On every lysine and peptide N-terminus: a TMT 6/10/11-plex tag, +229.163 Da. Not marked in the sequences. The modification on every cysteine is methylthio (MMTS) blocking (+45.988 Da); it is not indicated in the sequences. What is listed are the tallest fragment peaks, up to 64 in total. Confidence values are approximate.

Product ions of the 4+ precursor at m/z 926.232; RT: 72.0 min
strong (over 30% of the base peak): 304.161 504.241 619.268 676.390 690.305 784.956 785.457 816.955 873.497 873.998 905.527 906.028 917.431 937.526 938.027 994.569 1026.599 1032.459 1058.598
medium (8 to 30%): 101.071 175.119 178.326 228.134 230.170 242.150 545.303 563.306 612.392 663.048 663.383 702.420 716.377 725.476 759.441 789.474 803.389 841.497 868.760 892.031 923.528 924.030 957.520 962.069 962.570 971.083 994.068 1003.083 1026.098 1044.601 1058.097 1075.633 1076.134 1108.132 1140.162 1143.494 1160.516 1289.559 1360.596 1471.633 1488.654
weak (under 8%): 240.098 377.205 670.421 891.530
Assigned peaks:
y1: 175.119
y2: 304.161
y4: 504.241
y5: 619.268
y6: 690.305
y7: 803.389
y8: 917.431
y9: 1032.459
y10: 1160.516
y11: 1289.559
y12: 1360.596
y13: 1488.654
b1: 377.205
b3: 563.306
b4: 676.390
b5: 789.474
b8^2+: 702.420
b9^2+: 759.441
b10^2+: 816.955
b11^2+: 873.497
b12^2+: 937.526
b13^2+: 994.068
b14^2+: 1058.097
y10-NH3: 1143.494
y13-NH3: 1471.633
b4-CH4SO: 612.392
b5-CH4SO: 725.476
QV internal: 228.134
LQ internal: 242.150
EKND internal: 716.377
Q immonium: 101.071
cleaved tag: 230.170
b11^2+ 13C: 873.998
b12^2+ 13C: 938.027
b13^2+ 13C: 994.569
b14^2+ 13C: 1058.598
ID: M(ox)VSLLQEKNDLQLQVQAEQDNLADAEER 99%
Elemental formula: C150[13C]8H263N41[15N]2O56S
Share of listed intensity explained: 67%
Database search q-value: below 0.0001
Source protein: Myosin-7 (Myh7, Q91Z83)
Residues: 877-904
Measured neutral mass: 3700.899 Da
Stretches of unproven order: V2-S3, Q6-K8, A25-E26

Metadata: The biological source of the sample is Mus musculus. Sample conditions: strain: C57BL/6J; material: quadriceps muscle; extract: TiO2 phosphopeptide enrichment (acetyl-lysine flow-through); sex: male; mixed groups: young, aged, aged + Corylin, pooled reference. Proteolytic enzyme: trypsin. Spectra from Orbitrap Fusion Lumos.